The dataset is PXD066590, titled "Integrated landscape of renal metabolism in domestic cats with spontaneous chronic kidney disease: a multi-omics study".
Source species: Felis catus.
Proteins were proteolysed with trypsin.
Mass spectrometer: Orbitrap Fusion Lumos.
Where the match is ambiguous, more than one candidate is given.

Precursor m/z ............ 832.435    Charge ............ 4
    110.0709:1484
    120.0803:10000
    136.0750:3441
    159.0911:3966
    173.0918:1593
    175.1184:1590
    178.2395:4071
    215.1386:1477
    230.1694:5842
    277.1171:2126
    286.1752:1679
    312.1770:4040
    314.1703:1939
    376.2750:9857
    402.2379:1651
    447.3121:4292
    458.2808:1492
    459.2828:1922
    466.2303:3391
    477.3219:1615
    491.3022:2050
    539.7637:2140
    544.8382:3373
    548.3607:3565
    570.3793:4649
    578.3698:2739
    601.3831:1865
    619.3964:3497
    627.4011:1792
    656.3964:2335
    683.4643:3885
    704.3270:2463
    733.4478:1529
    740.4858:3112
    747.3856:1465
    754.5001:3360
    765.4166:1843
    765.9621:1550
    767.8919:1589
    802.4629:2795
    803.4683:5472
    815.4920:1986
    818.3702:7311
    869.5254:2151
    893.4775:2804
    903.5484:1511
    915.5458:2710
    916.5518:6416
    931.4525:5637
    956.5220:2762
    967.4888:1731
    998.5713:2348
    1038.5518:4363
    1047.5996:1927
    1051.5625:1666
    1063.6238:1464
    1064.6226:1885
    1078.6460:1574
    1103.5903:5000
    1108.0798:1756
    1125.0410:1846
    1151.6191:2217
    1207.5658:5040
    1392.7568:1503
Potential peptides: {"(tmt)-SEEENLFEIITADEVHYFLQAATAK(tmt)": 0.90}
Mods: a TMT 6/10/11-plex tag on the N-terminus and a TMT 6/10/11-plex tag on K25
Elemental formula: C145[13C]8H234N32[15N]2O48
Monoisotopic mass: 3325.7124 Da
Share of listed intensity explained: 36%
Cleavages seen: 9 of 24
Protein match: Pleckstrin (PLEK, A0ABI7Z0C4)
Location: 324-348
Precursor neutral mass: 3325.711 Da
Marked peaks: 110.07: imm(H), 120.08: imm(F), 136.08: imm(Y), 230.17: intact tag, 286.18: int. ITA, 376.28: y(1), 447.31: y(2), 548.36: y(3), 601.38: y(4)-18, 619.40: y(4), 704.33: b(4), 818.37: b(5), 931.45: b(6), 1078.65: y(8), 1125.04: b(17)^2, 1207.57: b(8)